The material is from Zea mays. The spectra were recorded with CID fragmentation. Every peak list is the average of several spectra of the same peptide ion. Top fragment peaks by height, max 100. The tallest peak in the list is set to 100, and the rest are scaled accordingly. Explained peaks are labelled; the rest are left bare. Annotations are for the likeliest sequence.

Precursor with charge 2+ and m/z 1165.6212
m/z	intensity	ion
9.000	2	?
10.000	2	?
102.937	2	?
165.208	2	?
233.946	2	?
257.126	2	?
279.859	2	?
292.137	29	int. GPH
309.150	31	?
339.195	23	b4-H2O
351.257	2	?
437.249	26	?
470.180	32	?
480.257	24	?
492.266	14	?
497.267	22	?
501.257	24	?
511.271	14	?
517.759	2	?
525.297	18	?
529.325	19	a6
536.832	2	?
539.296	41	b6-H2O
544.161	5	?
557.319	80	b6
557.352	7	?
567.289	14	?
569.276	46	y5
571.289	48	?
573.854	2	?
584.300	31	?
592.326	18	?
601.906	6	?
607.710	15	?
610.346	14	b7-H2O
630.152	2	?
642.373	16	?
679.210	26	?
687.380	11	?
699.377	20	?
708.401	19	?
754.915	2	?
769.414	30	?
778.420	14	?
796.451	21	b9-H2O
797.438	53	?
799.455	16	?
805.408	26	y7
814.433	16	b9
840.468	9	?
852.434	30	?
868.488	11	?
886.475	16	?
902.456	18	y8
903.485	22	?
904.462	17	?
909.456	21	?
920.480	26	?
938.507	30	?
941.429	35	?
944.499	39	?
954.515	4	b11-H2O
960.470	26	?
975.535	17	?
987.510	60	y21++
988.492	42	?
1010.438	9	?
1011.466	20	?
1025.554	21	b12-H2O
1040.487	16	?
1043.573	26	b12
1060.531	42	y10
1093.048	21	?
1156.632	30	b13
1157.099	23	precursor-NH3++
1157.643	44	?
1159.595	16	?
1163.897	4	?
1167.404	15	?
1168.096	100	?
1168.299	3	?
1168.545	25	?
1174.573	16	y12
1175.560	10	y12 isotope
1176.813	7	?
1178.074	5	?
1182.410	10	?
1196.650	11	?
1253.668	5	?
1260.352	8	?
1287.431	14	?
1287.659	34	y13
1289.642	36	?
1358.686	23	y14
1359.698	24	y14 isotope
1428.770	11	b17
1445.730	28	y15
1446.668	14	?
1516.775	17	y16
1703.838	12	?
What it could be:
1) GSIVSLASVASAIGGTGPHVYTASK | very likely
Modifications: none
Formula: C102H168N28O34